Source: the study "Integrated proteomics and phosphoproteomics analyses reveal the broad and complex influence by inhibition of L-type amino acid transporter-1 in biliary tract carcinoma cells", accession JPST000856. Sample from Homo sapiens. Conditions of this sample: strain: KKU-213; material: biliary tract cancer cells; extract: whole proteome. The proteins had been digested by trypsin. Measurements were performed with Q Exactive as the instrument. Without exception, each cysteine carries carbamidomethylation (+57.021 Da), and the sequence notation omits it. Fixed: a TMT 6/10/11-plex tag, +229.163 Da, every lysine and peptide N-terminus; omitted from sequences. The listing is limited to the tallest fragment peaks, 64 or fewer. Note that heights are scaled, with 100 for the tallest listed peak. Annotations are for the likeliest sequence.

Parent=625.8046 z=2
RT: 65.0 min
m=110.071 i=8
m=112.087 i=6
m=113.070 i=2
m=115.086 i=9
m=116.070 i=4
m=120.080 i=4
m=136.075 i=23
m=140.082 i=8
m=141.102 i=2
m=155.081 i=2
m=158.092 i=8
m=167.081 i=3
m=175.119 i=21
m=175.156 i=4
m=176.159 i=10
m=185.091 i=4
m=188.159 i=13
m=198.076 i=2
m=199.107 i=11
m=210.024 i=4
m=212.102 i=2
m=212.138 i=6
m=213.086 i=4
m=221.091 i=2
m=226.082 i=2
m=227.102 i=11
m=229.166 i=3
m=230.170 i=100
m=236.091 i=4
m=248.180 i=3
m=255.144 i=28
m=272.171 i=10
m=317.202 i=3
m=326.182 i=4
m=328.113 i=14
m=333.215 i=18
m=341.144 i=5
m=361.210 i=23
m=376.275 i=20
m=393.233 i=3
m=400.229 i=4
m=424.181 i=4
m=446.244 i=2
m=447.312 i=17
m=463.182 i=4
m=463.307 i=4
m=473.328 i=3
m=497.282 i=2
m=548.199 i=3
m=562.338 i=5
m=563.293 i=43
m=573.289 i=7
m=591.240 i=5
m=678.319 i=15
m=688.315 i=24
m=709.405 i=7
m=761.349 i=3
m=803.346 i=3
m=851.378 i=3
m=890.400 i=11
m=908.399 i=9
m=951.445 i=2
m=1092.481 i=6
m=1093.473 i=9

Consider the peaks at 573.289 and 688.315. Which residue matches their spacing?
They sit 115.026 apart, and that matches aspartate (D) (residue mass 115.027).

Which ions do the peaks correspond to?
imm(R-NH3): 112.087
imm(Y): 136.075
y1-NH3: 158.092
y1: 175.119
int PD-CO: 185.091
int PD: 213.086
int YG: 221.091
tag ion: 230.170
y2-NH3: 255.144
y2: 272.171
y3-NH3: 326.182
int PDD: 328.113
a1: 333.215
b1: 361.210
y4: 400.229
int PDDYG: 548.199
y5: 563.293
b3: 573.289
y6: 678.319
b4: 688.315
b5: 851.378
y8: 890.400
b6: 908.399

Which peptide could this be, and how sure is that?
MPDDYGAPR
Confidence in the match: very strong

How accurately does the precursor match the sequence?
Taking 625.8055 as the calculated m/z, the error equals -1.4 ppm.

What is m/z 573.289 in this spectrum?
Peak m/z 573.289 -> b3: the first 3 residues (MPD), charge 1+.

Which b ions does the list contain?
b1, b3, b4, b5 and b6.